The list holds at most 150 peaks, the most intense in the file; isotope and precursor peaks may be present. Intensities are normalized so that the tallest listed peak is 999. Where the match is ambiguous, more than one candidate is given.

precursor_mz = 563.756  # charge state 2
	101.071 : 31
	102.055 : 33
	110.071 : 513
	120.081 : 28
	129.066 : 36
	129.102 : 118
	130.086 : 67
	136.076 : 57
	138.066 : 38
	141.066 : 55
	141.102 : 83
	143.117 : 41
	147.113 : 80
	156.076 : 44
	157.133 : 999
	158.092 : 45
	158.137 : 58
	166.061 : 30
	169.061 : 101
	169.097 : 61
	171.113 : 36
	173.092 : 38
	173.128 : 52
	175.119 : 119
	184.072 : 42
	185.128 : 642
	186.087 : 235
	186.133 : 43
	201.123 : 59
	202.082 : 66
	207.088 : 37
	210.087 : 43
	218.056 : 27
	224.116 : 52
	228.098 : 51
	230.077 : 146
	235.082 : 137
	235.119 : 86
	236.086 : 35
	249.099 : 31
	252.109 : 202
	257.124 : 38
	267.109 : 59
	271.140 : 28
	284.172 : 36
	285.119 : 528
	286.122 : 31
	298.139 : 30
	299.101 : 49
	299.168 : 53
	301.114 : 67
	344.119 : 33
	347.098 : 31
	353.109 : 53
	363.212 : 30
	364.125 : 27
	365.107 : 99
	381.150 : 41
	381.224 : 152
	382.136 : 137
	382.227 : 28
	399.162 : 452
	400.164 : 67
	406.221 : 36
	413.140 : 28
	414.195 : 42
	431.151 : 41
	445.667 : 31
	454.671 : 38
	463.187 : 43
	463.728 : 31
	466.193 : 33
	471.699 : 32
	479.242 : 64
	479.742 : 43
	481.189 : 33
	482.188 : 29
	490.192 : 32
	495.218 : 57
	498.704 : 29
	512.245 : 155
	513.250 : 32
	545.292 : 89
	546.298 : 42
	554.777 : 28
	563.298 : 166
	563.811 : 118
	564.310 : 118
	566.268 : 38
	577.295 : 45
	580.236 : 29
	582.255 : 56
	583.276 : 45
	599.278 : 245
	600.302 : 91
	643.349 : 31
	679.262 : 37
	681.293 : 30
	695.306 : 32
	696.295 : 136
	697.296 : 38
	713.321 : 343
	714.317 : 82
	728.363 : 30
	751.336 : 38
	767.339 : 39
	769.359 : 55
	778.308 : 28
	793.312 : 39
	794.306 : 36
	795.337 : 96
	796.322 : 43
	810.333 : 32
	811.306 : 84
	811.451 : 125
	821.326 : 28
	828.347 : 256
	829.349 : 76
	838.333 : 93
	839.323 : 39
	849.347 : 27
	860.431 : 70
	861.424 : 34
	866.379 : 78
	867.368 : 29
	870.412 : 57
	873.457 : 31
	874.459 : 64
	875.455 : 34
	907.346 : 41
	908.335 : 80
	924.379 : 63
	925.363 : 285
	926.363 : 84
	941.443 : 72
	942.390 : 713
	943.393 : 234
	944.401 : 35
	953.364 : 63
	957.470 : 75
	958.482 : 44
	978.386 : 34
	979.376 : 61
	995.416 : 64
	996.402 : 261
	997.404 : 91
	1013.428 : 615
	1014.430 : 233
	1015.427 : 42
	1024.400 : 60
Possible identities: {"IANDNSLNHE": 0.90}
Explained intensity: 64%; Cleavages seen: 8 of 9; From protein: Aspartate aminotransferase, cytoplasmic (GOT1, P17174); Location: 61-70; Organism: Homo sapiens; Order not fixed by the main ion series: H9-E10
Fragment ions:
m/z 102.055: E immonium
m/z 110.071: H immonium
m/z 157.133: a2
m/z 158.092: AN-CO internal
m/z 158.137: a2 iso1
m/z 173.128: SL-CO internal
m/z 184.072: NS-H2O internal
m/z 185.128: b2
m/z 186.087: AN internal
m/z 186.133: b2 iso1
m/z 201.123: SL internal
m/z 202.082: NS internal
m/z 224.116: NH-CO internal
m/z 230.077: ND internal
m/z 252.109: NH internal
m/z 267.109: y2-H2O
m/z 285.119: y2
m/z 286.122: y2 iso1
m/z 299.168: b3
m/z 301.114: AND internal
m/z 344.119: NDN internal
m/z 381.150: y3-H2O
m/z 382.136: y3-NH3
m/z 399.162: y3
m/z 400.164: y3 iso1
m/z 414.195: b4
m/z 431.151: NDNS internal
m/z 463.187: y8-NH3²⁺
m/z 471.699: y8²⁺
m/z 495.218: y4-NH3
m/z 498.704: y9-NH3²⁺
m/z 512.245: y4
m/z 513.250: y4 iso1
m/z 582.255: y5-NH3
m/z 599.278: y5
m/z 695.306: y6-H2O
m/z 696.295: y6-NH3
m/z 697.296: y6-NH3 iso1
m/z 713.321: y6
m/z 728.363: b7
m/z 810.333: y7-H2O
m/z 828.347: y7
m/z 829.349: y7 iso1
m/z 924.379: y8-H2O
m/z 925.363: y8-NH3
m/z 926.363: y8-NH3 iso1
m/z 942.390: y8
m/z 943.393: y8 iso1
m/z 944.401: y8 iso2
m/z 995.416: y9-H2O
m/z 996.402: y9-NH3
m/z 997.404: y9-NH3 iso1
m/z 1013.428: y9
m/z 1014.430: y9 iso1
m/z 1015.427: y9 iso2

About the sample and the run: The material is from Homo sapiens. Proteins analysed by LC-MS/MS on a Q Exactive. The sample: method: Q Exactive, LC-MS/MS. Dissociation method: HCD.